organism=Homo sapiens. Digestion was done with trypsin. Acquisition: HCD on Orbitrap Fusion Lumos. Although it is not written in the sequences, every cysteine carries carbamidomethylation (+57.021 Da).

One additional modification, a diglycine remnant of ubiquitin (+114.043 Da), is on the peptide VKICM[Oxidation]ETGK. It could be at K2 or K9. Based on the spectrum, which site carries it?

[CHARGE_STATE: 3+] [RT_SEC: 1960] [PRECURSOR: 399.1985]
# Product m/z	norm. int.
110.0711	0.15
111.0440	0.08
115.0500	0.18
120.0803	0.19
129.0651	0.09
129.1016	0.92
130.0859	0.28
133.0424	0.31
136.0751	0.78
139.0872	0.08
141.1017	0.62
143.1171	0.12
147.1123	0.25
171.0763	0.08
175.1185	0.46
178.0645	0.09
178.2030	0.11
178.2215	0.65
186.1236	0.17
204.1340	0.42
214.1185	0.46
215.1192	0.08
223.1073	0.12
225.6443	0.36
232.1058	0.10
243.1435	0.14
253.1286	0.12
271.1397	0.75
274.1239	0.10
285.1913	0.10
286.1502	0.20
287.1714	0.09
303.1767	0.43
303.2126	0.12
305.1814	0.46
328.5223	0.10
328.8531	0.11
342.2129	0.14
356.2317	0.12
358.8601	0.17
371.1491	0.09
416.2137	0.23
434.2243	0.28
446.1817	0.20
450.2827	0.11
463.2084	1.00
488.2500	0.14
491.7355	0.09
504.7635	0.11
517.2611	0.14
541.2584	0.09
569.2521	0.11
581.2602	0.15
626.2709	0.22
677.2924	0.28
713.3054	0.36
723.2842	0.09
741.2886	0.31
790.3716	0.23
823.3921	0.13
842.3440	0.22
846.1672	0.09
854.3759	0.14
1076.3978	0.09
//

It is K2, and not K9, that fits y2 at 204.1340, y3 at 305.1814 and y6 at 741.2886. Localized to K2: VK[GG]ICM[Oxidation]ETGK.

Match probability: 99%
Fragment matches: 147.1123 -> y1, 204.1340 -> y2, 305.1814 -> y3, 434.2243 -> y4, 581.2602 -> y5, 741.2886 -> y6, 371.1491 -> y6^2+, 854.3759 -> y7, 342.2129 -> b2, 129.1016 -> y1-H2O, 130.0859 -> y1-NH3, 186.1236 -> y2-H2O, 287.1714 -> y3-H2O, 416.2137 -> y4-H2O, 517.2611 -> y5-CH4SO, 677.2924 -> y6-CH4SO, 723.2842 -> y6-H2O, 790.3716 -> y7-CH4SO, 133.0424 -> Imm-C(cam)